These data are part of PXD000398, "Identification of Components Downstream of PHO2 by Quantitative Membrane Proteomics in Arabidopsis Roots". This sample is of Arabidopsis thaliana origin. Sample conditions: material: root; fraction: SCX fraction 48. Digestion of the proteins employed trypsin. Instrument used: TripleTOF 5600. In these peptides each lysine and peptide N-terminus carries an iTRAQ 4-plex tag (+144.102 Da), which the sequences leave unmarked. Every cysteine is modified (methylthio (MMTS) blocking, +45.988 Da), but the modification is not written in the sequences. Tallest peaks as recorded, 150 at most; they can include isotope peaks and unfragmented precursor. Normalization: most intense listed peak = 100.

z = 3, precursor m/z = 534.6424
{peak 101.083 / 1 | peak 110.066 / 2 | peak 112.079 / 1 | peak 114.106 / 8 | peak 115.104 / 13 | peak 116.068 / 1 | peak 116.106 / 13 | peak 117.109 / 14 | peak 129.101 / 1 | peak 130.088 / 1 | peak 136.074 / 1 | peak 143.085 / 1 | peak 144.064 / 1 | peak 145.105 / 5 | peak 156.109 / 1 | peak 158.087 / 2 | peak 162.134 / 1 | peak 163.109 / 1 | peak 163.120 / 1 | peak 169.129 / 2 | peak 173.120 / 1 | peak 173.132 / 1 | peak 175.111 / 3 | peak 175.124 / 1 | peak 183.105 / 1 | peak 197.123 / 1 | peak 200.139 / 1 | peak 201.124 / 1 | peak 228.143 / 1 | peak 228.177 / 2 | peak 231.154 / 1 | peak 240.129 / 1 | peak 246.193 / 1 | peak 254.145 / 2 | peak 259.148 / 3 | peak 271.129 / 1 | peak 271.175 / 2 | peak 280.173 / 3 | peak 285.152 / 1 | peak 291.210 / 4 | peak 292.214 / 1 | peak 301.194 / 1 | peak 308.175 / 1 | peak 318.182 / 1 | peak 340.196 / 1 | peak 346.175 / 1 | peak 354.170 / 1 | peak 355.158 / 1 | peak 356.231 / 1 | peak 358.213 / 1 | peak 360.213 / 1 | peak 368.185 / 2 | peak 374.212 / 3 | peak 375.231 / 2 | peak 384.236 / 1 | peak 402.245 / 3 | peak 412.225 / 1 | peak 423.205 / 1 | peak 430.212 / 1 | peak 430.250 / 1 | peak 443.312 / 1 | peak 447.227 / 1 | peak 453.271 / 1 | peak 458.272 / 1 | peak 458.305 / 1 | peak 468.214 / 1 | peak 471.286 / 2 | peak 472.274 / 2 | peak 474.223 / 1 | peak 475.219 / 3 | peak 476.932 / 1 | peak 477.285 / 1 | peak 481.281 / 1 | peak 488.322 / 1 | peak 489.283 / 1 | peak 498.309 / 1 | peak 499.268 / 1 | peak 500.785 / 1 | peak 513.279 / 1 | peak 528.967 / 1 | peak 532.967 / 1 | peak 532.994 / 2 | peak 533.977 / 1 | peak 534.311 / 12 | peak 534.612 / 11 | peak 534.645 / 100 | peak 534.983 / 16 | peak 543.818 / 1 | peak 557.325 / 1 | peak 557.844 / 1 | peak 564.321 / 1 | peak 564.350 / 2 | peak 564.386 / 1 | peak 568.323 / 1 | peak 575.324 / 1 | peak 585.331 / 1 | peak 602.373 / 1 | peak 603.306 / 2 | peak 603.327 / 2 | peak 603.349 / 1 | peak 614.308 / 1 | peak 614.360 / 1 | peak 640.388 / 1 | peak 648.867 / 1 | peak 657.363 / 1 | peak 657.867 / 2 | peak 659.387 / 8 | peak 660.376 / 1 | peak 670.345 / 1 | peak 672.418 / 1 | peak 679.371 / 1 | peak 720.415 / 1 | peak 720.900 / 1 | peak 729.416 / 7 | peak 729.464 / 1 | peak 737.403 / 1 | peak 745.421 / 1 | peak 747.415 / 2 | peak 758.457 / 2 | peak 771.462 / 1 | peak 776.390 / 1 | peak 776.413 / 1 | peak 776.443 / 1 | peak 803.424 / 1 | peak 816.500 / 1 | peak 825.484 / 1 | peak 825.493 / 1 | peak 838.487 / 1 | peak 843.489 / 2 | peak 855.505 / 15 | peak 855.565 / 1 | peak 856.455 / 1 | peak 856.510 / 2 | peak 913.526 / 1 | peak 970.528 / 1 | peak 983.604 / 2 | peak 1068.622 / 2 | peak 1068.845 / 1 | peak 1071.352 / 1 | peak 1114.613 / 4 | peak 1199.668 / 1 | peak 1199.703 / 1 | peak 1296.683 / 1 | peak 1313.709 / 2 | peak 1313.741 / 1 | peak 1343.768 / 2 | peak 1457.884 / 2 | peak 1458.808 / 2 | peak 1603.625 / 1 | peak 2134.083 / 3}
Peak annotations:
y3: 375.231
y4: 488.322
y5: 602.373
y6: 659.387
y7: 758.457
y8: 855.505
y9^2: 564.350
y11: 1343.768
b1: 259.148
b3: 475.219
b4: 747.415
b4^2: 374.212
b6^2: 472.274
b7^2: 500.785
b8: 1114.613
b9^2: 614.360
b10^2: 657.867
y2-NH3: 271.175
y3-NH3: 358.213
y4-NH3: 471.286
y5-NH3: 585.331
y8-NH3: 838.487
b4-H2O: 729.416
b10-H2O: 1296.683
b10-H2O^2: 648.867
a1: 231.154
a2: 318.182
a3: 447.227
prec-NH3^3: 528.967
prec^3: 534.645
internal-IS: 201.124
internal-GNI: 285.152
internal-EK-H2O: 384.236
internal-EK: 402.245
reporter ion: 114.106
reporter ion: 115.104
reporter ion: 116.106
reporter ion: 117.109
prec^3 13C: 534.983
y8 13C: 856.510
Proposed sequence: NSEKPVGNISLR - firm, 99%
PTMs: only the fixed ones
Elemental formula: C63[13C]6H120N20[15N]2O21
Share of listed intensity explained: 63%
Backbone bonds with an ion: 9 of 11
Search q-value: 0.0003